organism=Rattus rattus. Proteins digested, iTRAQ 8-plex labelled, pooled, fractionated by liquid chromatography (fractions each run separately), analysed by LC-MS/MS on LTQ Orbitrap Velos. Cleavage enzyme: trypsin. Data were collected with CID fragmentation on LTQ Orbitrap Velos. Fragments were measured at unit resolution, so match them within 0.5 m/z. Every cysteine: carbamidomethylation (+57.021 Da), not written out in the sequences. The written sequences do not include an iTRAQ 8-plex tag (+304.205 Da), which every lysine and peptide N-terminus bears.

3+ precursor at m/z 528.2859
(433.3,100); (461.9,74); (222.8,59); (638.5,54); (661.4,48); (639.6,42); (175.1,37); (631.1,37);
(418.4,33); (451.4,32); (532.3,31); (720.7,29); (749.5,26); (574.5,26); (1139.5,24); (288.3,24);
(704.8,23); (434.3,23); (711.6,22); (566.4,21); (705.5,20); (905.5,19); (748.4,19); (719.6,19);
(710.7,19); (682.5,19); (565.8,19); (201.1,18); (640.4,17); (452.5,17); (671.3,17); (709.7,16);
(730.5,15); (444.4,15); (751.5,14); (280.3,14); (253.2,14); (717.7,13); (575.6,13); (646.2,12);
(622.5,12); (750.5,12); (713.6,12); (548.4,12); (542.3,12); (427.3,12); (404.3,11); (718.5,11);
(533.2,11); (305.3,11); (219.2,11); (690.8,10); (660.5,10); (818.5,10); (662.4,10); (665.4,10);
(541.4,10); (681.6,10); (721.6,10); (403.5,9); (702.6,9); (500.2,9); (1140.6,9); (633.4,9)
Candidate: QVESFEDLRR
Chance of being right: 0.99
Lower-ranked matches: none in contention
PTMs: only the fixed ones
Chemical formula: C61[13C]7H111N20[15N]O22
Theoretical neutral mass: 1581.8418 Da
Explained intensity: 42%
Bonds covered: 7 of 9
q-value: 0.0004
Neutral mass: 1581.836 Da
Residues whose order the peaks leave open: F5-E6, L8-R9
Annotated peaks: y1 +R = 175.1 | y3 +LR = 444.4 | y3++ = 222.8 | y4++ +D = 280.3 | y6++ +FE = 418.4 | y7++ +S = 461.9 | b1 +Q = 433.3 | b2 +V = 532.3 | b3 +E = 661.4 | b4 +S = 748.4 | b7 +FED = 1139.5 | b9++ +LR = 704.8 | y4-NH3 = 542.3 | y5-NH3 = 671.3 | a3 = 633.4 | b1 isotope = 434.3 | b2 isotope = 533.2 | b3 isotope = 662.4 | b7 isotope = 1140.6